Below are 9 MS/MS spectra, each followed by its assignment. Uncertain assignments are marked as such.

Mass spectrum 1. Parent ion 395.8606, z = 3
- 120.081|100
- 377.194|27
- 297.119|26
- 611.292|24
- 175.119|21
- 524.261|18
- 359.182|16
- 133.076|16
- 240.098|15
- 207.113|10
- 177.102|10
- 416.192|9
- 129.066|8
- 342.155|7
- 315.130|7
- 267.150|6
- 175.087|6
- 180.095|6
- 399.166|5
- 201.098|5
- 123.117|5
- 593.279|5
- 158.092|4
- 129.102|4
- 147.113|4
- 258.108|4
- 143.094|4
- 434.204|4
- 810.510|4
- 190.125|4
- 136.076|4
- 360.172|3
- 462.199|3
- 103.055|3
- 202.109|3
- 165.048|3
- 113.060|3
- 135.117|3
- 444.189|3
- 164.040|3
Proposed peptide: EQGFLSFW[+15.9949]R
Match confidence: 90%
Assignments:
m/z 175.119: y1
m/z 377.194: y2
m/z 524.261: y3
m/z 611.292: y4
m/z 258.108: b2
m/z 315.130: b3
m/z 462.199: b4
m/z 158.092: y1-NH3
m/z 359.182: y2-H2O
m/z 593.279: y4-H2O
m/z 240.098: b2-H2O
m/z 297.119: b3-H2O
m/z 444.189: b4-H2O
m/z 434.204: a4
m/z 120.081: imm F

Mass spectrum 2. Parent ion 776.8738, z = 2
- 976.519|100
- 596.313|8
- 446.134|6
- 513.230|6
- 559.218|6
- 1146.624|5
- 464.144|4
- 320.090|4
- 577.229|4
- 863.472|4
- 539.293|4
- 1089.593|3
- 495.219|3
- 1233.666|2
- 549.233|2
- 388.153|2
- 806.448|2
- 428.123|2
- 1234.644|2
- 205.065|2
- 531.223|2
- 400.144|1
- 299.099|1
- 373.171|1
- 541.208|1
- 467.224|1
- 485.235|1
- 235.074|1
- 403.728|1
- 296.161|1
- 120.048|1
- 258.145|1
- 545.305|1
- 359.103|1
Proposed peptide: DGM[+15.9949]SGLP[+15.9949]GPIGPP[+15.9949]GPR
Match confidence: 65%
Assignments:
m/z 539.293: y5
m/z 596.313: y6
m/z 806.448: y8
m/z 403.728: y8++
m/z 863.472: y9
m/z 976.519: y10
m/z 1089.593: y11
m/z 545.305: y11++
m/z 1146.624: y12
m/z 1233.666: y13
m/z 320.090: b3
m/z 464.144: b5
m/z 577.229: b6
m/z 400.144: b5-CH4SO
m/z 446.134: b5-H2O
m/z 513.230: b6-CH4SO
m/z 559.218: b6-H2O
m/z 549.233: a6
m/z 205.065: internal-GM[+15.9949]
m/z 235.074: internal-M[+15.9949]S
m/z 258.145: internal-SGL

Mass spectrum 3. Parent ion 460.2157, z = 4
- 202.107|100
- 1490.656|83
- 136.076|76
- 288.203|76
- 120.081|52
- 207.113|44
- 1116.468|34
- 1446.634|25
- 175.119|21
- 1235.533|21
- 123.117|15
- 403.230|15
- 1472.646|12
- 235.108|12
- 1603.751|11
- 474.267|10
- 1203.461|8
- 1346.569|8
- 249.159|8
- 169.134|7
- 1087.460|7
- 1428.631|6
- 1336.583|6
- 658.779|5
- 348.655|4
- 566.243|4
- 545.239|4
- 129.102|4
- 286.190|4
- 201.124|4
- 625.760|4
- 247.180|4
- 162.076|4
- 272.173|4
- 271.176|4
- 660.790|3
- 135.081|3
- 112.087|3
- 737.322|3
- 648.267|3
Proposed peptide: AYLPVNESFGFTADLR with a calcium ion in place of two protons (+37.947 Da) (unlocalised)
Match confidence: 40%
Assignments:
m/z 175.119: y1
m/z 288.203: y2
m/z 403.230: y3
m/z 474.267: y4
m/z 1490.656: y13
m/z 1603.751: y14
m/z 235.108: b2
m/z 1116.468: b10
m/z 271.176: y2-NH3
m/z 1472.646: y13-H2O
m/z 737.322: y13-NH3++
m/z 1346.569: b12-H2O
m/z 207.113: a2
m/z 112.087: imm R-NH3
m/z 120.081: imm F
m/z 136.076: imm Y

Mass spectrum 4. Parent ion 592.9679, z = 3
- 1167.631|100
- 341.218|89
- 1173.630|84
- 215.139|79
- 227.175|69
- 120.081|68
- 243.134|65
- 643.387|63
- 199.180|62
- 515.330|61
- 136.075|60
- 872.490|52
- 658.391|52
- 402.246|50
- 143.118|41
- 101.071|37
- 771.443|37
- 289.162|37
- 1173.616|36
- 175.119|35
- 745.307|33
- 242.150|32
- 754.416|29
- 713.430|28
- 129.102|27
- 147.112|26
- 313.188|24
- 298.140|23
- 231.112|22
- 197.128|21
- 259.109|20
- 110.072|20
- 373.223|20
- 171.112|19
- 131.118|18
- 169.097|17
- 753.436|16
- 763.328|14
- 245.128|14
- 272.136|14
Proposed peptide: QFGSDLDAATQQLLNR
Match confidence: 99%
Assignments:
m/z 175.119: y1
m/z 289.162: y2
m/z 402.246: y3
m/z 515.330: y4
m/z 643.387: y5
m/z 771.443: y6
m/z 872.490: y7
m/z 763.328: b7
m/z 272.136: y2-NH3
m/z 754.416: y6-NH3
m/z 259.109: b2-NH3
m/z 745.307: b7-H2O
m/z 101.071: a1
m/z 341.218: internal-LLN
m/z 120.081: imm F

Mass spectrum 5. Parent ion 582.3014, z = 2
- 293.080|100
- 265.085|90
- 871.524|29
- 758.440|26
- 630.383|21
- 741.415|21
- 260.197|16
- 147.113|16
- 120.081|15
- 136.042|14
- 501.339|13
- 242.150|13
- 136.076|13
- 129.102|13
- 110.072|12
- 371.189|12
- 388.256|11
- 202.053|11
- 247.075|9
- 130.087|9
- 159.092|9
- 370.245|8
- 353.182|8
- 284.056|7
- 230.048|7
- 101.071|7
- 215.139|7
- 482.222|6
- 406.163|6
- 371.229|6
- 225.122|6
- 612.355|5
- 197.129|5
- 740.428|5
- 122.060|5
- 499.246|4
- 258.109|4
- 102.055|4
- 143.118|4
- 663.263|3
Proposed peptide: M[+31.9898]ELQEIQLK
Match confidence: 45%
Competing matches: M[+31.9898]EIQEIQLK (prob. 45%)
The sequence fits with Ile and with Leu.
Assignments (top candidate):
m/z 147.113: y1
m/z 260.197: y2
m/z 388.256: y3
m/z 501.339: y4
m/z 630.383: y5
m/z 758.440: y6
m/z 871.524: y7
m/z 293.080: b2
m/z 406.163: b3
m/z 663.263: b5
m/z 129.102: y1-H2O
m/z 130.087: y1-NH3
m/z 370.245: y3-H2O
m/z 371.229: y3-NH3
m/z 740.428: y6-H2O
m/z 741.415: y6-NH3
m/z 136.042: a1
m/z 265.085: a2
m/z 242.150: internal-LQ
m/z 258.109: internal-QE
m/z 353.182: internal-ELQ-H2O
m/z 371.189: internal-ELQ
m/z 101.071: imm Q
m/z 102.055: imm E

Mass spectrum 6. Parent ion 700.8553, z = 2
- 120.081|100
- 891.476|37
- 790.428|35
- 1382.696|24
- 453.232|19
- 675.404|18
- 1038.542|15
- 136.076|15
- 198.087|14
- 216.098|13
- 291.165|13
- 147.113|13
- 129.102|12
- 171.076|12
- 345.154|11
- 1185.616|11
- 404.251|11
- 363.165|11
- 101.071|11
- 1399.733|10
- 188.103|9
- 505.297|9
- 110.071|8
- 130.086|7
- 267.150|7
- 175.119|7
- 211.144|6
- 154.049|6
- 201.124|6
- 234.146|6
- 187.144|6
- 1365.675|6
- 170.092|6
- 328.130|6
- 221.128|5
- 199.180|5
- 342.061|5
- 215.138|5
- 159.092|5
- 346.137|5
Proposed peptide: QSFFTN[+0.9840]GLTLGSK
Match confidence: 99%
Assignments:
m/z 147.113: y1
m/z 234.146: y2
m/z 291.165: y3
m/z 404.251: y4
m/z 505.297: y5
m/z 675.404: y7
m/z 790.428: y8
m/z 891.476: y9
m/z 1038.542: y10
m/z 1185.616: y11
m/z 216.098: b2
m/z 363.165: b3
m/z 129.102: y1-H2O
m/z 130.086: y1-NH3
m/z 198.087: b2-H2O
m/z 345.154: b3-H2O
m/z 346.137: b3-NH3
m/z 101.071: a1
m/z 188.103: a2
m/z 187.144: internal-LT-CO
m/z 215.138: internal-LT
m/z 120.081: imm F

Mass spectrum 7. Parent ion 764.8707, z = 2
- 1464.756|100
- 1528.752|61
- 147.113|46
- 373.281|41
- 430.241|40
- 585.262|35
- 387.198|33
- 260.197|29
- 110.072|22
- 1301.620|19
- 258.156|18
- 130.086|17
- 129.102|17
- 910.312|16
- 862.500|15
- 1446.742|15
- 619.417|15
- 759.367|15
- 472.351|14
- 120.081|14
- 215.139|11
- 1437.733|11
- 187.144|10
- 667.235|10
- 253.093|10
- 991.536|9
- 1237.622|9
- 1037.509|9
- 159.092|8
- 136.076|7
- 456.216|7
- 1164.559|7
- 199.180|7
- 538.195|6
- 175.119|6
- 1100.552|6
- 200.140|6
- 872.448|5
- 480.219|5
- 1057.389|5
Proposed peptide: RTEC[+47.9847]ENEFVLIK
Match confidence: 90%
Assignments:
m/z 147.113: y1
m/z 260.197: y2
m/z 373.281: y3
m/z 472.351: y4
m/z 619.417: y5
m/z 862.500: y7
m/z 991.536: y8
m/z 258.156: b2
m/z 387.198: b3
m/z 538.195: b4
m/z 667.235: b5
m/z 910.312: b7
m/z 1057.389: b8
m/z 129.102: y1-H2O
m/z 130.086: y1-NH3
m/z 120.081: imm F

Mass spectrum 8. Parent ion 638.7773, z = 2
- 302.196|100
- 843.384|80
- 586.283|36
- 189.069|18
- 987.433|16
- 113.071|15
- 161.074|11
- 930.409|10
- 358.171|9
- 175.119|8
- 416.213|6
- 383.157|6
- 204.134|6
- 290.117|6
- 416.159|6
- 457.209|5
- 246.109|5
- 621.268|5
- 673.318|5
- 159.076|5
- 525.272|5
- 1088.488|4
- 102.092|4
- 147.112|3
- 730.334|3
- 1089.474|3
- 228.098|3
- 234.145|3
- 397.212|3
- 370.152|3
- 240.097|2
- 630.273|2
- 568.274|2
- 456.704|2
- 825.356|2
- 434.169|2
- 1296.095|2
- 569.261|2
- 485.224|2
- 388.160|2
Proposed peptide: GMTGSP[+15.9949]GSP[+15.9949]GPDGK
Match confidence: 75%
Assignments:
m/z 147.112: y1
m/z 204.134: y2
m/z 416.213: y4
m/z 586.283: y6
m/z 673.318: y7
m/z 730.334: y8
m/z 843.384: y9
m/z 930.409: y10
m/z 987.433: y11
m/z 1088.488: y12
m/z 189.069: b2
m/z 290.117: b3
m/z 434.169: b5
m/z 568.274: y6-H2O
m/z 569.261: y6-NH3
m/z 456.704: y10-H2O++
m/z 416.159: b5-H2O
m/z 161.074: a2
m/z 159.076: internal-TG
m/z 228.098: internal-TGS-H2O
m/z 246.109: internal-TGS
m/z 383.157: internal-P[+15.9949]GPD

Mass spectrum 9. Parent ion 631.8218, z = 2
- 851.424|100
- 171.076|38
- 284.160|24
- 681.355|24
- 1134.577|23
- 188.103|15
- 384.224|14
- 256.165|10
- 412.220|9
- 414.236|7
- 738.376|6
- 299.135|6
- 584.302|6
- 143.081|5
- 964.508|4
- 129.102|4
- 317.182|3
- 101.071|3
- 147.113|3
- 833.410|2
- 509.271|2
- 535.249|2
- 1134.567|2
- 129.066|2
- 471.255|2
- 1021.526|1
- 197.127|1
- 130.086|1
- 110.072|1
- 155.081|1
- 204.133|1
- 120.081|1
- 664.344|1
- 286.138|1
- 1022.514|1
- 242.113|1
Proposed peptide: GAP[+15.9949]GLP[+15.9949]GPP[+15.9949]GPP[+15.9949]GK
Match confidence: 75%
Assignments:
m/z 147.113: y1
m/z 204.133: y2
m/z 317.182: y3
m/z 414.236: y4
m/z 471.255: y5
m/z 584.302: y6
m/z 681.355: y7
m/z 738.376: y8
m/z 851.424: y9
m/z 964.508: y10
m/z 1021.526: y11
m/z 1134.577: y12
m/z 129.066: b2
m/z 242.113: b3
m/z 299.135: b4
m/z 412.220: b5
m/z 129.102: y1-H2O
m/z 130.086: y1-NH3
m/z 101.071: a2
m/z 384.224: a5
m/z 143.081: internal-P[+15.9949]G-CO
m/z 155.081: internal-GP
m/z 171.076: internal-P[+15.9949]G
m/z 284.160: internal-P[+15.9949]GL
m/z 535.249: internal-P[+15.9949]GPP[+15.9949]GP

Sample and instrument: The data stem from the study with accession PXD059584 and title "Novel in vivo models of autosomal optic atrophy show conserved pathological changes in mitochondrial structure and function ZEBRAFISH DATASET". Origin (species): Danio rerio. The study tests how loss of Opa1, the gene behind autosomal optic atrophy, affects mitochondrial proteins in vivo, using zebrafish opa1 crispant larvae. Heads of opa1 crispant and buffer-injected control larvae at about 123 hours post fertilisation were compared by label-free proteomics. Protease used: trypsin. The spectra were recorded on Q Exactive. Where isotope peaks gave a fragment's charge, it was converted to its singly charged m/z.